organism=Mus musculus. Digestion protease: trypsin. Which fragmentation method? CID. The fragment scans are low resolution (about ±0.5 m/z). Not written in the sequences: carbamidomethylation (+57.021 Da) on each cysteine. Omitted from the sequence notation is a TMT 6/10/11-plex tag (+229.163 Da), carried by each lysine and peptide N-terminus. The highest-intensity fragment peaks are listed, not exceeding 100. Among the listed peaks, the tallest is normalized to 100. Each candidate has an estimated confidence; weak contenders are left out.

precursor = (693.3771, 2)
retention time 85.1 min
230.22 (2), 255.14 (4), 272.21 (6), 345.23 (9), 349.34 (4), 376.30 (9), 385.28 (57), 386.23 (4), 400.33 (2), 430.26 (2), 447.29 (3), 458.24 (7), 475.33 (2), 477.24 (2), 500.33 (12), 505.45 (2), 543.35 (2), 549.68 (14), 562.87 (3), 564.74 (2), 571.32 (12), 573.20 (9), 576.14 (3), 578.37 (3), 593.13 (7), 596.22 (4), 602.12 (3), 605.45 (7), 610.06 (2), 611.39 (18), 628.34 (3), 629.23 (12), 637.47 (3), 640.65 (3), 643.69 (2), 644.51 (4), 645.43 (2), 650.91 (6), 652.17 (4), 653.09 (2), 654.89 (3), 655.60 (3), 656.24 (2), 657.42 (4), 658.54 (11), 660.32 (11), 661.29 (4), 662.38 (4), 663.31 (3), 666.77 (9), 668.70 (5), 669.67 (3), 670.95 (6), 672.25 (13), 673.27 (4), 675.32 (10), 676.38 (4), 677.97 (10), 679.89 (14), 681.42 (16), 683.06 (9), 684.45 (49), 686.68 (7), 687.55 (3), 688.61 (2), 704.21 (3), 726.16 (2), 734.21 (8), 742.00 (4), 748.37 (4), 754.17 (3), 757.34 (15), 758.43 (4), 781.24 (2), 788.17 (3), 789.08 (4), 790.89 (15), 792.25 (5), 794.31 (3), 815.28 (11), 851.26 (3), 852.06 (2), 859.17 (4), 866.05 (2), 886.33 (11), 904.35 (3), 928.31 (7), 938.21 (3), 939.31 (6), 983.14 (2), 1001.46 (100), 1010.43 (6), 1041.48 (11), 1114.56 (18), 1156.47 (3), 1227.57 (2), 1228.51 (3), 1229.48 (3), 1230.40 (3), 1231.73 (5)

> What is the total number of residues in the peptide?
10 residues in total.

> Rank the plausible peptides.
DLLGEEDIPR
Est. probability: 99%

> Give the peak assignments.
b7	1001.46
y3	385.28
p-H2O²⁺	684.45
y5-H2O or b4-NH3	611.39
b8	1114.56
b5	757.34
y5	629.23
y4	500.33
b3	571.32
b6	886.33
y7	815.28
y9	1041.48
b1	345.23
b2	458.24
y2	272.21
y2-NH3	255.14
y3 iso1	386.23
b4	628.34
a3	543.35
a2	430.26